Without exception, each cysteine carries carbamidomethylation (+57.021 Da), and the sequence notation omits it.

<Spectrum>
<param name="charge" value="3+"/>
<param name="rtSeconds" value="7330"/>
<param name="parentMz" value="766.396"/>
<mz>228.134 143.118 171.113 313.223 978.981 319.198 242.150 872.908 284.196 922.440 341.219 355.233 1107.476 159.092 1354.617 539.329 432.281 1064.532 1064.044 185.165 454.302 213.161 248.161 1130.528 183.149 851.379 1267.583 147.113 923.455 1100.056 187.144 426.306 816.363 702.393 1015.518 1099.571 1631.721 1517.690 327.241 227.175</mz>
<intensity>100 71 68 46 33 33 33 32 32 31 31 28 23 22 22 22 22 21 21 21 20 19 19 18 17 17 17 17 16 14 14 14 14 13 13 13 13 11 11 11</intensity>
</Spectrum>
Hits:
- VAGLLVLNYSHDYN[-17.0265]HWLATK (likely)
Precursor neutral mass: 2296.166 Da
Peak identities: 228.13 [b3] | 143.12 [a2] | 171.11 [b2] | 313.22 [a4] | 978.98 [y16++] | 319.20 [y3] | 242.15 [internal AGL] | 872.91 [y14++] | 284.20 [internal GLL] | 922.44 [y15++] | 341.22 [b4] | 355.23 [internal AGLL] | 159.09 [immonium W] | 1354.62 [y11] | 432.28 [y4] | 1064.04 [y18++] | 185.17 [internal LV-CO] | 454.30 [b5] | 213.16 [internal LV] | 248.16 [y2] | 1130.53 [y9] | 1267.58 [y10] | 147.11 [y1] | 426.31 [a5] | 816.36 [y13++] | 1631.72 [y13] | 1517.69 [y12] | 227.18 [internal LL]

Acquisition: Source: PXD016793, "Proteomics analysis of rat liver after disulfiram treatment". This one is from Rattus norvegicus. The sample: strain: Sprague-Dawley; material: liver; treatment: disulfiram; dose: 100 mg/kg body weight; medium: standard diet; time: 12 weeks. The digestion used trypsin. The mass spectrometer used was Q Exactive, with HCD as the fragmentation method.